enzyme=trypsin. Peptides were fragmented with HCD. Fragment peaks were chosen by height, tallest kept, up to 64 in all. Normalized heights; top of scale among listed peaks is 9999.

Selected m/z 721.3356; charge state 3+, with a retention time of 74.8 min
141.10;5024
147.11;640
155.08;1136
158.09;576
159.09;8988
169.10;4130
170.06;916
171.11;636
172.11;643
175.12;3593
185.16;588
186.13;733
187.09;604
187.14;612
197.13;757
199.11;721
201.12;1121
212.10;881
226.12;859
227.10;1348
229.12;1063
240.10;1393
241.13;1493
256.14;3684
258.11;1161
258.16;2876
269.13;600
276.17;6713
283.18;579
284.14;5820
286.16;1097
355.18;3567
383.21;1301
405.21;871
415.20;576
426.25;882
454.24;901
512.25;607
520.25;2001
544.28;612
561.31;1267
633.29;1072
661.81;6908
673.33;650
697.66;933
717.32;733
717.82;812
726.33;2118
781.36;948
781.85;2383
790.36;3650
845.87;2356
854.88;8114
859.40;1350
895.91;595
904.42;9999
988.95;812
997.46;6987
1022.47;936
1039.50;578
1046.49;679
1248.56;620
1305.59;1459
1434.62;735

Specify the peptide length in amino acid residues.
It has 17 residues.

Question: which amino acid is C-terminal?
Arginine, written R.

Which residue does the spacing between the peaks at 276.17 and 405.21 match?
The match is glutamate (E): gap 129.04, residue mass 129.04.

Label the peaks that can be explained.
175.12: y_1, 276.17: y_2, 405.21: y_3, 561.31: y_4, 1039.50: y_7, 520.25: y_7²⁺, 633.29: y_9²⁺, 661.81: y_10²⁺, 726.33: y_11²⁺, 790.36: y_12²⁺, 854.88: y_13²⁺, 904.42: y_14²⁺, 997.46: y_15²⁺, 697.66: y_16³⁺, 169.10: b_2, 355.18: b_3, 454.24: b_4, 158.09: y_1-NH3, 544.28: y_4-NH3, 673.33: y_5-NH3, 859.40: y_6-NH3, 1022.47: y_7-NH3, 1248.56: y_9-NH3, 1305.59: y_10-NH3, 1434.62: y_11-NH3, 717.32: y_11-H2O²⁺, 717.82: y_11-NH3²⁺, 781.36: y_12-H2O²⁺, 781.85: y_12-NH3²⁺, 845.87: y_13-H2O²⁺, 895.91: y_14-NH3²⁺, 141.10: a_2, 426.25: a_4, 155.08: int. GP, 199.11: int. PE-CO, 201.12: int. VE-CO, 227.10: int. PE, 229.12: int. VE, 240.10: int. EQ-H2O, 256.14: int. PW-CO, 258.11: int. EQ, 258.16: int. WV-CO, 284.14: int. PW, 286.16: int. WV, 383.21: int. PWV, 415.20: int. WVE, 512.25: int. PWVE, 159.09: imm W

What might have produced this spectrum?
1. APWVEQEGPEYWERETR: confident